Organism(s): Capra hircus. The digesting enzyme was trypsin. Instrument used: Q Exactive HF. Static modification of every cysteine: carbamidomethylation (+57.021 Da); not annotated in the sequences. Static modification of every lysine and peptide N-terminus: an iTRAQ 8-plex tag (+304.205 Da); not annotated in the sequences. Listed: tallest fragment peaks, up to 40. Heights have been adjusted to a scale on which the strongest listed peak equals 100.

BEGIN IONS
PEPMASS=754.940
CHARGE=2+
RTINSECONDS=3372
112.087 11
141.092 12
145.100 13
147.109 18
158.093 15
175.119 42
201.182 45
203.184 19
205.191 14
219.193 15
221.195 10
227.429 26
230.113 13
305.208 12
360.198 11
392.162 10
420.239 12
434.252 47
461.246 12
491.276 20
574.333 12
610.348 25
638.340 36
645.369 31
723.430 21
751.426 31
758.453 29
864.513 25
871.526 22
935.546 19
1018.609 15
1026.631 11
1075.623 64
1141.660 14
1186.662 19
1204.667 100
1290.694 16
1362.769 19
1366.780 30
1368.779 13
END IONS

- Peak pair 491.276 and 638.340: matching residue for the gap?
  The residue matching the gap of 147.064 is phenylalanine (F), residue mass 147.068.

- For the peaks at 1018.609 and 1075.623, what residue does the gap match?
  It works out to 57.014, which fits glycine (G) (residue mass 57.021).

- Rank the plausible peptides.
  EGFLLALTQGR
Probability: 99%

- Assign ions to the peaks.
  1075.623	y10
434.252	b1
175.119	y1
638.340	b3
751.426	b4
645.369	y6
758.453	y7
864.513	b5
610.348	a3
871.526	y8
723.430	a4
491.276	b2
935.546	b6
158.093	y1-NH3
1018.609	y9
230.113	int TQ
574.333	y5
461.246	y4
360.198	y3
112.087	immonium R-NH3

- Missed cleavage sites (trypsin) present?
  The peptide contains none.

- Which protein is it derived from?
  N-acetyl-D-glucosamine kinase (NAGK, A0A452G2N2), residues 281 to 291; it is shared, with other genes numbering 1.